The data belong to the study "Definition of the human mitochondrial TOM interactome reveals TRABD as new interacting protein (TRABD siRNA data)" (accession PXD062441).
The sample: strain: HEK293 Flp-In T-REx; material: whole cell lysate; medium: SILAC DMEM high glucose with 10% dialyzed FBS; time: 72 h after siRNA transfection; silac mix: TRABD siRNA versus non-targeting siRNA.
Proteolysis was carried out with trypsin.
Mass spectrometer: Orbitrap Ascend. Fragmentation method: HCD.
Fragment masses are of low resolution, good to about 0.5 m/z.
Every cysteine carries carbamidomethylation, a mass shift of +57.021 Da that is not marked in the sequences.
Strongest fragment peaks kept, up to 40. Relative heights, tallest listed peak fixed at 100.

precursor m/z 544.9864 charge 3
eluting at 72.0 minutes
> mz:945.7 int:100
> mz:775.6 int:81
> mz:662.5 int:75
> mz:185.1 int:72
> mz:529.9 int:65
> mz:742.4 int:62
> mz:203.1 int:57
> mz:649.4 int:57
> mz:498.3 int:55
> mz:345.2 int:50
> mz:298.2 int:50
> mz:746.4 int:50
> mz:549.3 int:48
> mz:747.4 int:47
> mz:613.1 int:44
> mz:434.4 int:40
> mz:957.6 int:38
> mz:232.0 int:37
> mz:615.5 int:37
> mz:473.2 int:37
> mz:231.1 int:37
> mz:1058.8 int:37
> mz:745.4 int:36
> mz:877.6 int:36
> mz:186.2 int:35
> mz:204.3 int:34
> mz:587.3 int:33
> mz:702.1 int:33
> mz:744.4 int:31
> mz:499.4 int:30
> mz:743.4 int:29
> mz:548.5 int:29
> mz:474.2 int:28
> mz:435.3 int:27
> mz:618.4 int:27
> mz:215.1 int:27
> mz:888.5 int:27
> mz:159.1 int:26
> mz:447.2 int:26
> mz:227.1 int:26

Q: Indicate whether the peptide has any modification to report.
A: Yes. To report: a heavy SILAC label on K13 and a heavy SILAC label on R14.

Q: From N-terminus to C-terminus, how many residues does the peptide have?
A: Residues: 14.

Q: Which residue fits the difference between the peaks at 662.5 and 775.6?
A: The peaks are 113.1 apart, matching leucine or isoleucine (L/I) with residue mass 113.1.

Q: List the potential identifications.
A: TECALLGLLLDLK(+8.01)R(+10.01) - 99%

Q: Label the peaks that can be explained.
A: {"y_1+": 185.1, "y_3+": 434.4, "y_4+": 549.3, "y_5+": 662.5, "y_6+": 775.6, "y_7+": 888.5, "y_8+": 945.7, "y_8++": 473.2, "y_9+": 1058.8, "y_9++": 529.9, "y_12++": 702.1, "b_2+": 231.1, "b_7+": 745.4, "a_2+": 203.1}

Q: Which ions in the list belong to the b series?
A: b2 and b7.

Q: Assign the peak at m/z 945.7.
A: m/z 945.7 is labelled y_8+, which refers to the last 8 residues (GLLLDLKR), charge 1+.

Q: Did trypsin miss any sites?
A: No missed cleavages.